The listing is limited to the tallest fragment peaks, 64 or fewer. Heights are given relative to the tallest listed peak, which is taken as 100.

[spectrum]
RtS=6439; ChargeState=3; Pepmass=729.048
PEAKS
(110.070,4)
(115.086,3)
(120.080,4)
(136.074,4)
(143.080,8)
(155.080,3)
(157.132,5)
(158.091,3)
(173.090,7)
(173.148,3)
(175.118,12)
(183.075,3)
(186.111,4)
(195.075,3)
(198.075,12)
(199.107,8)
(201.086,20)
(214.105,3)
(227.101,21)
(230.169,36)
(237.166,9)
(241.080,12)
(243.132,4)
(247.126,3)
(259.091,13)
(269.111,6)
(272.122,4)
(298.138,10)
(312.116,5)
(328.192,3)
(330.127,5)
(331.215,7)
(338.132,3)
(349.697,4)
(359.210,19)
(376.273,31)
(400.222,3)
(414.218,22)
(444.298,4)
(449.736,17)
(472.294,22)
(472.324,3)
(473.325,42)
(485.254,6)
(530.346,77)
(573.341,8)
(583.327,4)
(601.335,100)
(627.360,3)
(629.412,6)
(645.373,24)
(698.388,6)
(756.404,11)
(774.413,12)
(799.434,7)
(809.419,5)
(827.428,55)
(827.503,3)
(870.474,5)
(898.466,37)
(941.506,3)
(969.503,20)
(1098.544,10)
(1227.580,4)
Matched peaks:
mz,ion
376.273,y1 +K[TMT6plex]
473.325,y2 +P
237.166,y2 2+
530.346,y3 +G
645.373,y4 +N[Deamidated]
774.413,y5 +E
359.210,b1 +[TMT6plex]-E
472.294,b2 +L
601.335,b3 +E
698.388,b4 +P
827.428,b5 +E
898.466,b6 +A
969.503,b7 +A
1098.544,b8 +E
1227.580,b9 +E
627.360,y4-H2O
756.404,y5-H2O
870.474,y6-NH3
941.506,y7-NH3
583.327,b3-H2O
809.419,b5-H2O
331.215,a1
444.298,a2
573.341,a3
799.434,a5
115.086,int(AA-CO)
143.080,int(AA)
155.080,int(GP)
173.090,int(EA-CO)
183.075,int(EA-H2O)
199.107,int(EP-CO)
201.086,int(EA)
227.101,int(EP)
241.080,int(EE-H2O)
243.132,int(LE)
259.091,int(EE)
272.122,int(EAA)
298.138,int(PEA)
312.116,int(AEE-H2O)
330.127,int(AEE)
230.169,tag ion
ID: [TMT6plex]-ELEPEAAEEALEN[Deamidated]GPK[TMT6plex] (prob. 99%)
Explained intensity: 83%; Backbone bonds with an ion: 14 of 15; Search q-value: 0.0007; Protein: Golgi resident protein GCP60 (ACBD3, Q9H3P7); Neutral mass: 2184.122 Da

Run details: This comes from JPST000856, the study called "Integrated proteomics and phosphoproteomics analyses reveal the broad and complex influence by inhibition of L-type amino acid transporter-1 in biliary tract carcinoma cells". Species of origin: Homo sapiens. Conditions of this sample: strain: KKU-055; material: biliary tract cancer cells; extract: whole proteome. Peptides were generated by digestion with trypsin. Measurements were performed with Q Exactive as the instrument.